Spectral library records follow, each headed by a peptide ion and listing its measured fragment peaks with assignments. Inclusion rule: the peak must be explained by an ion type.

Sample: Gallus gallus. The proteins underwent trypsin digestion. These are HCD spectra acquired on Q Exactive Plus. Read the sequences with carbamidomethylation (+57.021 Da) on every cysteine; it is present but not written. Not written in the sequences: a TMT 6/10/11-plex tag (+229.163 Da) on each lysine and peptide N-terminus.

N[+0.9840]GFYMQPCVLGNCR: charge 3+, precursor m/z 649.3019
101.071 18 Imm-Q
104.053 42 Imm-M
120.081 12 Imm-F
133.043 7 Imm-C(cam)
136.075 38 Imm-Y
175.118 16 y1
230.094 11 internal-PC-CO
230.169 36 tag ion
258.090 31 internal-PC
260.106 9 internal-MQ
318.122 8 y2-NH3
345.196 37 b1
357.158 14 internal-MQP
488.226 10 y8(2+)
506.212 32 y4
521.290 13 a3
549.285 49 b3
619.296 36 y5
684.352 30 a4
712.348 100 b4
718.365 30 y6
815.393 11 a5
843.380 28 b5
878.391 27 y7
971.445 24 b6
975.447 91 y8
ID confidence: 99%

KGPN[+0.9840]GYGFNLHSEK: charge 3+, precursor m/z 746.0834
110.071 21 Imm-H
230.170 26 tag ion
356.203 5 y4-H2O(2+)
365.208 10 y4(2+)
376.276 14 y1
428.768 100 b4(2+)
505.318 11 y2
538.812 4 b6(2+)
587.427 6 b1
592.350 37 y3
640.855 6 b8(2+)
690.860 6 y10(2+)
697.877 30 b9(2+)
729.409 22 y4
740.078 8 p-H2O(3+)
740.411 12 p-NH3(3+)
754.419 10 b10(2+)
822.950 5 b11(2+)
842.495 5 y5
856.530 18 b4
1380.710 17 y10
1394.742 4 b9
ID confidence: 99%